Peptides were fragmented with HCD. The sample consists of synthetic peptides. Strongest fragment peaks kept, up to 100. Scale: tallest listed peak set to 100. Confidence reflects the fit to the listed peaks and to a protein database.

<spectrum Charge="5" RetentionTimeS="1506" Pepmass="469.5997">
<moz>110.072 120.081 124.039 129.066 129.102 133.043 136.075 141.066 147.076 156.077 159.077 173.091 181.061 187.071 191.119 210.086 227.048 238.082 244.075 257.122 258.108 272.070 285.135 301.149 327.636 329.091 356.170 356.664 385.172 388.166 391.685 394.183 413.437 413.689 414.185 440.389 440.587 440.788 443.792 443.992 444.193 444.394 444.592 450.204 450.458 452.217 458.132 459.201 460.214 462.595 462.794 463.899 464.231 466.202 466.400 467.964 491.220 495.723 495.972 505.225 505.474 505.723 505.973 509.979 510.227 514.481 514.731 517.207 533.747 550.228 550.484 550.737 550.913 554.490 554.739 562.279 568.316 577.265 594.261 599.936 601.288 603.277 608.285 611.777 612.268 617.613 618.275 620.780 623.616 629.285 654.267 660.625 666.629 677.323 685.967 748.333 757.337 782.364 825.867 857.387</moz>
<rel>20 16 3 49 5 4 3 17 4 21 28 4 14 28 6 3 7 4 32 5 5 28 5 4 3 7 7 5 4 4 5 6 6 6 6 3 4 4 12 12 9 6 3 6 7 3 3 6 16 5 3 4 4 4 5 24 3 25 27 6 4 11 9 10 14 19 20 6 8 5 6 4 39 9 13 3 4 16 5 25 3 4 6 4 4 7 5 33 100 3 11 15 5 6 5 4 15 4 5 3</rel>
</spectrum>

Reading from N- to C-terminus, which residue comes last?
H = histidine.

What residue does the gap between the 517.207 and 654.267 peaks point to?
Peak-to-peak difference 137.060; matches histidine (H), residue mass 137.059.

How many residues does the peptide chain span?
Number of residues: 19.

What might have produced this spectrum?
EC(cam)GEAFHC(cam)ISSFHKHEMTH
Reliability: almost certain, 99%

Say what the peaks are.
- y15+++, 623.616
- y2++, 129.066
- y13+++, 550.913
- y10++, 620.780
- b2-H2O, 272.070
- int. GE-CO, 159.077
- int. GE, 187.071
- y14+++, 599.936
- y1, 156.077
- imm. H, 110.072
- y7++, 460.214
- y9++, 577.265
- imm. F, 120.081
- y12++, 757.337
- y18^5, 443.792
- y18^5 13C, 443.992
- y5, 654.267
- y18^5 13C2, 444.193
- y8++, 533.747
- b3-H2O, 329.091
- y8+++, 356.170
- int. SSFH, 459.201
- y4, 517.207
- y18^5 13C3, 444.394
- y12+++, 505.225
- y10+++, 414.185
- y11++, 677.323
- int. GEA, 258.108
- y13++, 825.867
- y6++, 391.685
- int. FH, 285.135
- y2, 257.122
- y16+++, 666.629
- imm. C(cam), 133.043
- y6, 782.364
- y10-NH3++, 612.268
- y10-H2O++, 611.777
- y3, 388.166
- y12-H2O++, 748.333
- y5++, 327.636
- b4-H2O, 458.132